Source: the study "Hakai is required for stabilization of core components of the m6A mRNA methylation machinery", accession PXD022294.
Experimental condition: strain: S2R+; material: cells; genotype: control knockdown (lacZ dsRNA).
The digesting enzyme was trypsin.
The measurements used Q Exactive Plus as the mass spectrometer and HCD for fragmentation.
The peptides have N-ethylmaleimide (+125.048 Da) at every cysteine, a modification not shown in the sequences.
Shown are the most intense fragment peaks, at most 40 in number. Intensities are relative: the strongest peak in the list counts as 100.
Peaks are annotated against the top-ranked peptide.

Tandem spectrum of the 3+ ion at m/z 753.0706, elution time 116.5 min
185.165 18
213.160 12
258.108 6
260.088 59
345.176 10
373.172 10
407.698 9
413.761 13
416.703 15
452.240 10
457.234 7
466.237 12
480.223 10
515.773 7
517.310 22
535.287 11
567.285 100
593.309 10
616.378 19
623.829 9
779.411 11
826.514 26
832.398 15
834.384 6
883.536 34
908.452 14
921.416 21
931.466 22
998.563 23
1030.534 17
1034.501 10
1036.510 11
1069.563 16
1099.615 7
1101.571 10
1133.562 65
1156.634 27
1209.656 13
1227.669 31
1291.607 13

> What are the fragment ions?
517.310 (y(4)), 616.378 (y(5)), 826.514 (y(7)), 413.761 (y(7)^2), 883.536 (y(8)), 998.563 (y(9)), 1099.615 (y(10)), 1156.634 (y(11)), 1227.669 (y(12)), 832.398 (b(7)), 416.703 (b(7)^2), 931.466 (b(8)), 466.237 (b(8)^2), 1030.534 (b(9)), 515.773 (b(9)^2), 1101.571 (b(10)), 1209.656 (y(12)-18), 567.285 (b(5)-17), 407.698 (b(7)-18^2), 457.234 (b(8)-18^2), 185.165 (IV-28 internal), 213.160 (IV internal)

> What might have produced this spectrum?
LREGQTM(+15.99)VVAGTDGPIVTQIR
Match confidence: almost certain
Other candidates: n/a
Likely co-fragmented peptide: SGDLPGAESVLASM(+15.99)R, 2+, precursor 753.37. Ions: 260.088 (b(3)), 373.172 (b(4)), 480.223 (y(4)), 593.309 (y(5)), 779.411 (y(7)), 908.452 (y(8)), 1036.510 (y(10)), 1133.562 (y(11))